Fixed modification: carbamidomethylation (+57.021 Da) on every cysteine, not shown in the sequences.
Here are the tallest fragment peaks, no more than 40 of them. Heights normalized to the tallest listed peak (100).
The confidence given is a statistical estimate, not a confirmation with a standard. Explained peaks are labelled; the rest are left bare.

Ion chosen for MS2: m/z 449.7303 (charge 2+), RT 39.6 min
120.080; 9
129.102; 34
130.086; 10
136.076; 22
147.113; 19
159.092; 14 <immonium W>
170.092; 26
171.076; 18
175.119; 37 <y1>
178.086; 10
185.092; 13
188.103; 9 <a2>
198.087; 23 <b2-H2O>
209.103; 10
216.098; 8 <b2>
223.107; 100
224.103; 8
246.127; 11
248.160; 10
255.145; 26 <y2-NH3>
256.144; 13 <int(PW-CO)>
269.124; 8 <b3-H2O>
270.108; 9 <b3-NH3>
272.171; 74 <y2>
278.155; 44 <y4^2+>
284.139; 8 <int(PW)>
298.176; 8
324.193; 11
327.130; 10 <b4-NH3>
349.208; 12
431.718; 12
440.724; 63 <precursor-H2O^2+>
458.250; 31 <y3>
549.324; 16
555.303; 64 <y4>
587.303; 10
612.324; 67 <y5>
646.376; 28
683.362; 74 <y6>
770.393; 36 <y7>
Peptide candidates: {"QSAGPWPR": "secure"}
Elemental formula: C40H59N13O11 | Calculated mass: 897.4457 Da | Error: +0.4 ppm | Explained intensity: 61% | Cleavages seen: 7 of 7 | Protein's organism: Homo sapiens

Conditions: Organism: Homo sapiens. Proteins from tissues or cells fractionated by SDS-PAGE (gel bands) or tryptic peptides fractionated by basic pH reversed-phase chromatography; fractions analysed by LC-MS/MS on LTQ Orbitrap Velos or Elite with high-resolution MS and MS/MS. Sample details: clinical group: histologically normal; time: adult; material: CD8+ T cells; extract: SDS-PAGE gel protein fractionation; method: gel fractionation, LTQ Orbitrap Elite; fraction: 07. Enzyme used for proteolysis: trypsin. The experiment used HCD for fragmentation.